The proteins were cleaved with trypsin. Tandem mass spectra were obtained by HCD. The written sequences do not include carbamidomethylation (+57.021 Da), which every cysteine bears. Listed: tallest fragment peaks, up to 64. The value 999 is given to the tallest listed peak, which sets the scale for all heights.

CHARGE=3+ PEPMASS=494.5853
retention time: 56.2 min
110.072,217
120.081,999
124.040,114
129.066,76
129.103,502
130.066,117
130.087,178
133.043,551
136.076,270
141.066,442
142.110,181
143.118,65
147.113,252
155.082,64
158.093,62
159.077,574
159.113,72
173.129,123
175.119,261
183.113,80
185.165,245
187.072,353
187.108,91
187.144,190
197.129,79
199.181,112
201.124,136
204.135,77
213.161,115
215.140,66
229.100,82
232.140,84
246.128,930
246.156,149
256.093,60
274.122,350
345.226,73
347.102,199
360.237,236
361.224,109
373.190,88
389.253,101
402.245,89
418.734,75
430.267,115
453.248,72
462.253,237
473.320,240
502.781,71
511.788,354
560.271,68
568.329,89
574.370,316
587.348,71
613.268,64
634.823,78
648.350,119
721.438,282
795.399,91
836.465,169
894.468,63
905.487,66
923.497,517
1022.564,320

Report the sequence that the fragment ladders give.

Precursor: m/z 494.5853; charge: 3+; neutral mass: 1480.734 Da.

y series from the C-terminal end, starting value H2O + H+ (19.018):
y1 147.113: +128.095 = K
y3 360.237: +213.124 = a gap, perhaps G + R, or N + V
y4 473.320: +113.083 = L/I
y5 574.370: +101.050 = T
y6 721.438: +147.068 = F
y7 836.465: +115.027 = D
y8 923.497: +87.032 = S
y9 1022.564: +99.067 = V
Subtracting the last y ion from MH+: 459.18 = unidentified residues

b series, N-terminal residue first, counted from a proton (1.007):
b 187.072: +186.065 = a gap, perhaps W, or A + D, or E + G
b 347.102: +160.030 = C(+57.02)

b 347.102 plus y 1022.564 differs from the neutral mass plus two protons by 113.08 = L/I

From these steps alone: [gap 186.065]CLVSDFTL[gap 213.124]K. Any L could be I.

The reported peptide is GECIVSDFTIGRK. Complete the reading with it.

GE accounts for the 186.065 gap (calc. 186.064).
GR accounts for the 213.124 gap (calc. 213.123).
Total: 1480.734 Da calculated, 1480.734 Da from the precursor.

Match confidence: confident
Ions assigned: 120.081 -> Imm-F, 129.103 -> y1-H2O, 130.087 -> y1-NH3, 133.043 -> Imm-C(cam), 147.113 -> y1, 159.077 -> a2, 159.113 -> internal VS-CO, 185.165 -> internal IV-CO, 187.072 -> b2, 187.108 -> internal VS, 187.144 -> internal TI-CO, 197.129 -> internal TI-H2O, 213.161 -> internal IV, 215.140 -> internal TI, 246.128 -> internal CI-CO, 274.122 -> internal CI, 347.102 -> b3, 360.237 -> y3, 361.224 -> y6++, 373.190 -> internal CIV, 418.734 -> y7++, 453.248 -> y8-H2O++, 462.253 -> y8++, 473.320 -> y4, 502.781 -> y9-H2O++, 511.788 -> y9++, 568.329 -> y10++, 574.370 -> y5, 648.350 -> y11++, 721.438 -> y6, 836.465 -> y7, 905.487 -> y8-H2O, 923.497 -> y8, 1022.564 -> y9